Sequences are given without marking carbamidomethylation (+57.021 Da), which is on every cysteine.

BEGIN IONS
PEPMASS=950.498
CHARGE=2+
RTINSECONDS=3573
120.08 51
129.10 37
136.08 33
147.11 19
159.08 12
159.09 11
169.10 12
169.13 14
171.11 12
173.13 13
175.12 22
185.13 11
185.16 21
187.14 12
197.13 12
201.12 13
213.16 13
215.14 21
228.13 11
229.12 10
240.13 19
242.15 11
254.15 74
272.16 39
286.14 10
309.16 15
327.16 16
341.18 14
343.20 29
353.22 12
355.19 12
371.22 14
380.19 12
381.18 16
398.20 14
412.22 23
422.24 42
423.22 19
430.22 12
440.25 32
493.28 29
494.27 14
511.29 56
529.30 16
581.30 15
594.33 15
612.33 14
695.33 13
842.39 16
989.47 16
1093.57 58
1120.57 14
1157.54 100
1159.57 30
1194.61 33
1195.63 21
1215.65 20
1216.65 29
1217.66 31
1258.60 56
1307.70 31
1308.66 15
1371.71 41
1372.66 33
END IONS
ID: GTIASVITPAFFNSIM(+15.99)SK - firm, 99%
Modified residues: oxidation on M16
Elemental formula: C86H138N20O26S
Explained intensity: 57%
Bond coverage: 14 of 17
Precursor neutral mass: 1898.981 Da
Order not shown by the fragments: G1-T2, P9-A10, M16-S17
Labelled peaks: 120.08 F immonium; 129.10 y1-18; 147.11 y1; 159.08 b2; 169.10 internal PA; 173.13 internal SI-28; 185.13 internal IA; 185.16 internal VI-28; 187.14 internal TI-28; 197.13 internal TI-18; 201.12 internal SI; 213.16 internal VI; 215.14 internal TI; 254.15 b3-18; 272.16 b3; 343.20 b4; 371.22 internal IASV; 381.18 y3; 412.22 b5-18; 430.22 b5; 494.27 y4; 511.29 b6-18; 529.30 b6; 581.30 y5; 695.33 y6; 842.39 y7; 989.47 y8; 1157.54 y10; 1194.61 y11-64; 1258.60 y11; 1307.70 y12-64; 1371.71 y12

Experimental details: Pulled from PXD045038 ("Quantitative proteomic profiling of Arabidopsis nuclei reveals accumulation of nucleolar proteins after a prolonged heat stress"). Biological source: Arabidopsis thaliana. Conditions of this sample: strain: Col-0; material: seedling nuclei; time: 15-day-old seedlings; medium: MS medium with 1% sucrose; extract: nuclear protein extract. Proteolytic enzyme: trypsin. What were the spectra measured on? Q Exactive Plus.